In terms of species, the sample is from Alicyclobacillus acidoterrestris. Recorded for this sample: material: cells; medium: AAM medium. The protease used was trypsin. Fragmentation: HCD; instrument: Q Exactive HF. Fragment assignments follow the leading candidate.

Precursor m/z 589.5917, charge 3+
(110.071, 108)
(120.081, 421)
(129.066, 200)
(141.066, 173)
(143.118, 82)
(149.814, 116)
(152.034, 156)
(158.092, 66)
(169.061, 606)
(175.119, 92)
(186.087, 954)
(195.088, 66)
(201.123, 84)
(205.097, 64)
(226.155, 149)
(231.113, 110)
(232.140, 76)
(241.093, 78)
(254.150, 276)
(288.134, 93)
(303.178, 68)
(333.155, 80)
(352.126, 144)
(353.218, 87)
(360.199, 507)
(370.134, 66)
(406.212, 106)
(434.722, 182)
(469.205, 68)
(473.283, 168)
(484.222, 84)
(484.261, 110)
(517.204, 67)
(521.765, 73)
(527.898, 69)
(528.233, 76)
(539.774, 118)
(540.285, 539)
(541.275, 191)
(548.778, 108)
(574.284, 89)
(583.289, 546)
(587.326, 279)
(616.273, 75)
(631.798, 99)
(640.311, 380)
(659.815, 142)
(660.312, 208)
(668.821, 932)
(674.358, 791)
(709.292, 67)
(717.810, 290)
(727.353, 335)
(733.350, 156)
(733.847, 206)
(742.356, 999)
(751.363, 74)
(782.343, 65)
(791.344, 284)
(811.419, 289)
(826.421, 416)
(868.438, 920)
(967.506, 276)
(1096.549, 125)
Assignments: 175.119 [y1 +R], 232.140 [y2 +G], 303.178 [y3 +A], 360.199 [y4 +G], 473.283 [y5 +I], 587.326 [y6 +N], 674.358 [y7 +S], 811.419 [y8 +H], 406.212 [y8²⁺], 868.438 [y9 +G], 434.722 [y9²⁺], 967.506 [y10 +V], 484.261 [y10²⁺], 1096.549 [y11 +E], 548.778 [y11²⁺], 717.810 [y14²⁺ +GNS[+79.9663]], 791.344 [y15²⁺ +F], 527.898 [y15³⁺], 186.087 [b2 +GQ], 333.155 [b3 +F], 539.774 [y11-H2O²⁺], 583.289 [y12-H3PO4²⁺], 640.311 [y13-H3PO4²⁺], 668.821 [y14-H3PO4²⁺], 709.292 [y14-NH3²⁺], 742.356 [y15-H3PO4²⁺], 782.343 [y15-H2O²⁺], 169.061 [b2-NH3], 158.092 [a2], 129.066 [internal GA], 195.088 [internal GH], 205.097 [internal FG], 110.071 [Imm-H], 120.081 [Imm-F], 528.233 [y15³⁺ isotope]
Top candidate: GQFGNS[+79.9663]EVGHSNIGAGR (99%)
Formula: C69H108N25O28P | Monoisotopic mass: 1765.7533 Da | Backbone bonds with an ion: 13 of 16 | Source protein: 2,3-bisphosphoglycerate-independent phosphoglycerate mutase (gpmI, T0D0V9) | Taxon: Alicyclobacillus acidoterrestris | Observed mass: 1765.753 Da | Cleavage: one end was not made by the enzyme